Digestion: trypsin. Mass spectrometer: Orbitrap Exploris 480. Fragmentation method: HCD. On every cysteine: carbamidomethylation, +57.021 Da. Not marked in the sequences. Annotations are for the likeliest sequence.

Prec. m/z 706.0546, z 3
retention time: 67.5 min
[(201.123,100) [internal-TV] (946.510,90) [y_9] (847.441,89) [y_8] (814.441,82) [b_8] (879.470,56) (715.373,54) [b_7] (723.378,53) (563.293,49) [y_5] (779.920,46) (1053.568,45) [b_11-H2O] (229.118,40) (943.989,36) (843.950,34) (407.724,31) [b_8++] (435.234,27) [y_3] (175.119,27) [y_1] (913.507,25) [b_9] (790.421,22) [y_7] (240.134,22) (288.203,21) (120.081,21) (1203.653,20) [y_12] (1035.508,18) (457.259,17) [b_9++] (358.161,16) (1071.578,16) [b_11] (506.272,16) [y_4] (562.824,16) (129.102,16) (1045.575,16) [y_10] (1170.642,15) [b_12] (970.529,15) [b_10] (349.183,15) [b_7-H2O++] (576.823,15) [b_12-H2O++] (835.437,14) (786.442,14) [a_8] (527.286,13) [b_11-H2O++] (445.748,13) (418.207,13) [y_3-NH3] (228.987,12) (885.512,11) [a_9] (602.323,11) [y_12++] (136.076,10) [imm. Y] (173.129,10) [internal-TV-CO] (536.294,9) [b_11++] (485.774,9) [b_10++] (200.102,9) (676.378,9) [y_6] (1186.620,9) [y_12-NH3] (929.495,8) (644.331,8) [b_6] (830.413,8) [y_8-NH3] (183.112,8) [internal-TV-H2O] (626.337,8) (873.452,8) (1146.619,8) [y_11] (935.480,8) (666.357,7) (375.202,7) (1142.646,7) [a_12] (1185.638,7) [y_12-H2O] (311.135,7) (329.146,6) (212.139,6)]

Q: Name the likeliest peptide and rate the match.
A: RDGTITAVVGTVVGNLGAPYR (0.99)

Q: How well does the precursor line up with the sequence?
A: The theoretical m/z is 706.0552, which gives an error of -0.8 ppm.